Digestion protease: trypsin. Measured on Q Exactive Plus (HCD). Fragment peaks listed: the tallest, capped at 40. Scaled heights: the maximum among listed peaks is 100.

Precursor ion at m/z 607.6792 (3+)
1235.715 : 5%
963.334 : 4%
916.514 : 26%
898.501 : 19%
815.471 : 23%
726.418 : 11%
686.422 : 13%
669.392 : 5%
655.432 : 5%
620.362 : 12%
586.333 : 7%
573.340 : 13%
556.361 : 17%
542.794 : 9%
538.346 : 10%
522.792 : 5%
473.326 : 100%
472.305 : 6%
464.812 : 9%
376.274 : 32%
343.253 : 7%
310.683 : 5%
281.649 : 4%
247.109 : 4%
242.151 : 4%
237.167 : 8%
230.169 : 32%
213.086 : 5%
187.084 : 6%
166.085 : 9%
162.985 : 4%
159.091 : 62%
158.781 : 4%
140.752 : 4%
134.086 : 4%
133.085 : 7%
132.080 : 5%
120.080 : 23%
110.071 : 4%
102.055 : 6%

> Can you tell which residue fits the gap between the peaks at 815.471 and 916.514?
The gap amounts to 101.043; the matching residue is threonine (T) at residue mass 101.048.

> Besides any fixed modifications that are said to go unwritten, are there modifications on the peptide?
Yes. To be listed: a TMT 6/10/11-plex tag on the N-terminus, oxidation on M9 and a TMT 6/10/11-plex tag on K11.

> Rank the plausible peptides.
1. [TMT6plex]-LETLETWVM[Oxidation]PK[TMT6plex] [0.99]

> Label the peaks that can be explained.
473.326: y2
159.091: immonium W
376.274: y1
230.169: intact tag
916.514: b6
815.471: b5
898.501: b6-H2O
556.361: y3-CH4SO
686.422: b4
573.340: b3
620.362: y3
237.167: y2++
343.253: b1
102.055: immonium E
655.432: y4-CH4SO
310.683: y3++
247.109: internal VM[Oxidation]

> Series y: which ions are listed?
y1, y2 and y3.